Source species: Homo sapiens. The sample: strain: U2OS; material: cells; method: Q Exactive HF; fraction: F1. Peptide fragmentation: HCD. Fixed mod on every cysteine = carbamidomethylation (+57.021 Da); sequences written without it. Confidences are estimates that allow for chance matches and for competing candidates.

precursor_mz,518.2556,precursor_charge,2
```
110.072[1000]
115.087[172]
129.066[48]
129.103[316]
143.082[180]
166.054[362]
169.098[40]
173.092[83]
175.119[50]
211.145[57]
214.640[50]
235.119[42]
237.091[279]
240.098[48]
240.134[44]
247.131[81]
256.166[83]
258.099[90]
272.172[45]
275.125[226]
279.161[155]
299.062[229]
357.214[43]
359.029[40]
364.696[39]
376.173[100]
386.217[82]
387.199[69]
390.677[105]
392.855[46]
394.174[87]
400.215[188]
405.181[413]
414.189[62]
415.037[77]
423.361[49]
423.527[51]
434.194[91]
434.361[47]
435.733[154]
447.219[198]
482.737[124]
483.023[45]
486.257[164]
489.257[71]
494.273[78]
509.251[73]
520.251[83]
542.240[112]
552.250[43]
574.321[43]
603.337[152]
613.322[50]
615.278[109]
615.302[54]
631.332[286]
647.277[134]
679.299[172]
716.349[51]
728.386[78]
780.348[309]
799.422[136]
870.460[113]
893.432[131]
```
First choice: AALTHHPAAM(+15.99)
How sure: 99%
Formula: C44H70N14O13S
Theoretical neutral mass: 1034.4967 Da
Bond coverage: 9 of 9
Protein match: Cyclic AMP-responsive element-binding protein 5 (CREB5, Q02930)
Location: 238-247
Peak assignments: 166.05: y1 | 237.09: y2 | 405.18: y4 | 542.24: y5 | 679.30: y6 | 780.35: y7 | 390.68: y7^2+ | 893.43: y8 | 447.22: y8^2+ | 482.74: y9^2+ | 143.08: b2 | 256.17: b3 | 357.21: b4 | 494.27: b5 | 631.33: b6 | 728.39: b7 | 364.70: b7^2+ | 799.42: b8 | 400.22: b8^2+ | 870.46: b9 | 435.73: b9^2+ | 173.09: y2-CH4SO | 615.30: y6-CH4SO | 716.35: y7-CH4SO | 613.32: b6-H2O | 115.09: a2 | 603.34: a6 | 486.26: p-CH4SO^2+ | 509.25: p-H2O^2+ | 169.10: internal-PA | 235.12: internal-HP | 240.13: internal-PAA | 247.13: internal-HH-CO | 275.13: internal-HH | 376.17: internal-THH | 489.26: internal-LTHH | 110.07: H immonium